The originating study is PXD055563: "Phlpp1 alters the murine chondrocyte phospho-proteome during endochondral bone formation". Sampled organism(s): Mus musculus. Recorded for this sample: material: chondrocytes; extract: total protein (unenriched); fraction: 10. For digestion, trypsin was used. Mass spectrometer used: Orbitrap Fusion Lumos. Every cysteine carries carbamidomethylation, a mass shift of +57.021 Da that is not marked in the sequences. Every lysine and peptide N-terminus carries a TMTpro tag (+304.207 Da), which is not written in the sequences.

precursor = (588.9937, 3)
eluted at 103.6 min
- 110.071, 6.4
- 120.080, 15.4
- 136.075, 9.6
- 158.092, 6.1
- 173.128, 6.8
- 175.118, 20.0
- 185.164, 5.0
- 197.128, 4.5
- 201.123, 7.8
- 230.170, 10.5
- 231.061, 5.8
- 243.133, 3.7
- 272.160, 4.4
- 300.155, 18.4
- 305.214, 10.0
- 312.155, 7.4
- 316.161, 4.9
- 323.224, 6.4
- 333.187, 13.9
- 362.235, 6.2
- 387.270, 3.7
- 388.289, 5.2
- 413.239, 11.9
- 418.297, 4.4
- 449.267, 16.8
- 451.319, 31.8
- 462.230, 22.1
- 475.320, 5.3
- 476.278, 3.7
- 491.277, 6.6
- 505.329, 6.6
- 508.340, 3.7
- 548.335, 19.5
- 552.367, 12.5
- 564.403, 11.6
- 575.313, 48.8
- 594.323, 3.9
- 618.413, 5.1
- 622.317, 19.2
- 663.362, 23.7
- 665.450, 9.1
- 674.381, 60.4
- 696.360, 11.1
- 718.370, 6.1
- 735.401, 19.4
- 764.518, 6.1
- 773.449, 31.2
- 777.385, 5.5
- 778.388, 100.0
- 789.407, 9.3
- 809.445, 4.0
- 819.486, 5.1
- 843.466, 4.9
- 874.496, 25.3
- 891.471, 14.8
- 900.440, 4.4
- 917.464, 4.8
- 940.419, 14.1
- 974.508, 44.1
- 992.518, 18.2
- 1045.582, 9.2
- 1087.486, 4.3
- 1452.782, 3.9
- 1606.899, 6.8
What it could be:
1. GSVDDLTVVLESAR - confident
Modified residues: only the fixed ones
Formula: C69[13C]7H130N18[15N]2O27
Matched intensity: 59%
Cleavages seen: 12 of 13
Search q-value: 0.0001
From protein: URB2 ribosome biogenesis 2 homolog (S. cerevisiae) (Urb2, E9Q7L1)
Protein's organism: Mus musculus
Measured neutral mass: 1763.959 Da
Labelled peaks: 158.092 y_1-NH3; 173.128 internal TV-CO; 175.118 y_1; 201.123 internal TV; 231.061 internal DD; 243.133 internal LE; 305.214 tag ion; 316.161 y_3-NH3; 333.187 y_3; 362.235 b_1; 449.267 b_2; 462.230 y_4; 548.335 b_3; 575.313 y_5; 663.362 b_4; 674.381 y_6; 773.449 y_7; 778.388 b_5; 874.496 y_8; 891.471 b_6; 974.508 b_7-H2O; 992.518 b_7